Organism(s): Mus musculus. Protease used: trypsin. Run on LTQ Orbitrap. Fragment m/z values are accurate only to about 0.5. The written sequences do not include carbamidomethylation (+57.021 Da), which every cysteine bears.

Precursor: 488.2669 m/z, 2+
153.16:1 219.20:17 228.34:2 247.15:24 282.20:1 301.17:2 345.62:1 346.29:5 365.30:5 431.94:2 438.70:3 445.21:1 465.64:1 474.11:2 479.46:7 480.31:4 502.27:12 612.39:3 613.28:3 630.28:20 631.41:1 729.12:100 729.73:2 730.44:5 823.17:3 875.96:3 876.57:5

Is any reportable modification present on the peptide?
Yes, report a heavy SILAC label on K8.

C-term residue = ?
K, that is, lysine.

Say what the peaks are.
- y1, 153.16
- a2, 219.20
- b2, 247.15
- y2, 282.20
- b3, 346.29
- y6^2+, 365.30
- y7^2+, 438.70
- y3, 445.21
- b4, 474.11
- parent-H2O^2+, 479.46
- y4, 502.27
- y5-H2O, 612.39
- y5-NH3, 613.28
- y5, 630.28
- y5 iso1, 631.41
- y6, 729.12
- b7, 823.17
- y7, 876.57

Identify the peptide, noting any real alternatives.
#1 VFVQGYEK(+6.02) 99%

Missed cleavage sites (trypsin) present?
No missed sites.